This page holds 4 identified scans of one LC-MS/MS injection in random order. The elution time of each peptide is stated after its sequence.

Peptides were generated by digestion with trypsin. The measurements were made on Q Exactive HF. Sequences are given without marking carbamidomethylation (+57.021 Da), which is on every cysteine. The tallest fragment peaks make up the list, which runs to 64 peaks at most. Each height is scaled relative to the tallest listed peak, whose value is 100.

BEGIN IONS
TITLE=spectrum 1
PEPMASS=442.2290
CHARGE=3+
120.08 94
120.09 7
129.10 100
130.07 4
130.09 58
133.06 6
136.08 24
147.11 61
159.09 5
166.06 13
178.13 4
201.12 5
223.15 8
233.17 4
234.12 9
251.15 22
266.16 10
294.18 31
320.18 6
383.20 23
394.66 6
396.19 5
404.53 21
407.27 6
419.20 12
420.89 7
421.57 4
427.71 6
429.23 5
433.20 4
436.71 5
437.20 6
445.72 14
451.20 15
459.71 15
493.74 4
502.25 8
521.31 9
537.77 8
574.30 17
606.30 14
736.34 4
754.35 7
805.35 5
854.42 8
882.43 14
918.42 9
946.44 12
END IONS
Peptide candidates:
* LHKYM(+15.99)DNIFK (confidence 0.99)
Fragment annotation: 147.11 = y1 +K; 294.18 = y2 +F; 407.27 = y3 +I; 521.31 = y4 +N; 946.44 = y7 +YM(+15.99)D; 537.77 = y8 2+ +K; 606.30 = y9 2+ +H; 251.15 = b2 +LH; 918.42 = b7; 459.71 = b7 2+; 129.10 = y1-H2O; 130.09 = y1-NH3; 882.43 = y7-CH4SO; 574.30 = y9-CH4SO 2+; 854.42 = b7-CH4SO; 451.20 = b7-NH3 2+; 223.15 = a2; 420.89 = p-CH4SO 3+; 266.16 = internal-HK; 429.23 = internal-HKY; 120.08 = F immonium; 136.08 = Y immonium
Recorded at 20.7 min

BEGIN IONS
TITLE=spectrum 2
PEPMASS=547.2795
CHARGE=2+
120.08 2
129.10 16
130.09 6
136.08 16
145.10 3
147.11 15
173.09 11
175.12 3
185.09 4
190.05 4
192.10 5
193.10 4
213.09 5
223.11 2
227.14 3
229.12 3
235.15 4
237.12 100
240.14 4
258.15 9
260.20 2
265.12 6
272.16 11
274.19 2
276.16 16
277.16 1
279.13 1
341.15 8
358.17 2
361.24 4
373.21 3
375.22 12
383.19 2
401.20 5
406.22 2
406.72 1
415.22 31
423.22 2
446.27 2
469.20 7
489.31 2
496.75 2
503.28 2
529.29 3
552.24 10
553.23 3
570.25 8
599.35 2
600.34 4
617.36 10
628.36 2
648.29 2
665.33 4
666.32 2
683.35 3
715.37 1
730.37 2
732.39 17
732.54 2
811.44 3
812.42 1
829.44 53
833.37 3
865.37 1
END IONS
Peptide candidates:
* TYPDQQTIK (confidence 0.99)
Fragment annotation: 147.11 = y1 +K; 260.20 = y2 +I; 361.24 = y3 +T; 489.31 = y4 +Q; 617.36 = y5 +Q; 732.39 = y6 +D; 829.44 = y7 +P; 415.22 = y7 2+; 496.75 = y8 2+ +Y; 265.12 = b2 +TY; 129.10 = y1-H2O; 130.09 = y1-NH3; 599.35 = y5-H2O; 600.34 = y5-NH3; 811.44 = y7-H2O; 812.42 = y7-NH3; 406.22 = y7-H2O 2+; 237.12 = a2; 185.09 = internal-PD-CO; 213.09 = internal-PD; 341.15 = internal-PDQ; 358.17 = internal-QQT; 469.20 = internal-PDQQ; 570.25 = internal-PDQQT; 136.08 = Y immonium
Recorded at 17.4 min

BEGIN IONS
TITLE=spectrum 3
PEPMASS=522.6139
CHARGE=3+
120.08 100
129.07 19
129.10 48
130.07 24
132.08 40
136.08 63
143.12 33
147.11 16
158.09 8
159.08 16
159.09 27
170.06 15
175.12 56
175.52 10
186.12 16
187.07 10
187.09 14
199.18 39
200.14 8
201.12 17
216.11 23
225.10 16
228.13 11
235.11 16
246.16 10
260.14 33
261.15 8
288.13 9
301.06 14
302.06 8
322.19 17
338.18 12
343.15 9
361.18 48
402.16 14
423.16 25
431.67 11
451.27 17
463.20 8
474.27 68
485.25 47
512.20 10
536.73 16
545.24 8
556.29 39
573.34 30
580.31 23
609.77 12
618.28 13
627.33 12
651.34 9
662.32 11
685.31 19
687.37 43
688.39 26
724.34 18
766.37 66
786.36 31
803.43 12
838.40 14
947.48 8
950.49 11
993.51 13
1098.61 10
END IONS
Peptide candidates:
* HSLLEADINVLGER (confidence 0.99)
Fragment annotation: 175.12 = y1 +R; 361.18 = y3 +GE; 474.27 = y4 +L; 573.34 = y5 +V; 687.37 = y6 +N; 225.10 = b2 +HS; 338.18 = b3 +L; 451.27 = b4 +L; 580.31 = b5 +E; 651.34 = b6 +A; 766.37 = b7 +D; 993.51 = b9 +IN; 158.09 = y1-NH3; 485.25 = y9-NH3 2+
Recorded at 75.4 min

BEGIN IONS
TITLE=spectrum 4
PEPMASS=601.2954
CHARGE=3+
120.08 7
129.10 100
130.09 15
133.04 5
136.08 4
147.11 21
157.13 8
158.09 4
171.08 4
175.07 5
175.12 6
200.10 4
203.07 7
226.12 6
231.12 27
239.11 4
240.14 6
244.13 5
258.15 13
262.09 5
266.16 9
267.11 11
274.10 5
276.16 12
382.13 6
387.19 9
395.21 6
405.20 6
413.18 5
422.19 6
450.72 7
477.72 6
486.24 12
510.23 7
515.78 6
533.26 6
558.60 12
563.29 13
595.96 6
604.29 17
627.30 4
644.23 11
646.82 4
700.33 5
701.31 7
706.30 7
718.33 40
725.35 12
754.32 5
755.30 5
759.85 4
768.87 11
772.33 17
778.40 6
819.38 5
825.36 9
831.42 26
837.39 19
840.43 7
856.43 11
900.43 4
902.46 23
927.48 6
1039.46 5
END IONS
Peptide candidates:
* KHEDFDKAINAQEEK (confidence 0.99)
Fragment annotation: 147.11 = y1 +K; 276.16 = y2 +E; 405.20 = y3 +E; 533.26 = y4 +Q; 604.29 = y5 +A; 718.33 = y6 +N; 831.42 = y7 +I; 902.46 = y8 +A; 515.78 = y9 2+ +K; 646.82 = y11 2+ +FD; 768.87 = y13 2+ +ED; 837.39 = y14 2+ +H; 558.60 = y14 3+; 266.16 = b2 +KH; 395.21 = b3 +E; 510.23 = b4 +D; 772.33 = b6 +FD; 900.43 = b7 +K; 450.72 = b7 2+; 486.24 = b8 2+ +A; 129.10 = y1-H2O; 130.09 = y1-NH3; 258.15 = y2-H2O; 387.19 = y3-H2O; 700.33 = y6-H2O; 701.31 = y6-NH3; 759.85 = y13-H2O 2+; 754.32 = b6-H2O; 755.30 = b6-NH3; 477.72 = b8-NH3 2+; 819.38 = b14-H2O 2+; 200.10 = internal-AQ; 239.11 = internal-HE-CO; 244.13 = internal-DK; 267.11 = internal-HE; 382.13 = internal-HED; 120.08 = F immonium
Recorded at 11.9 min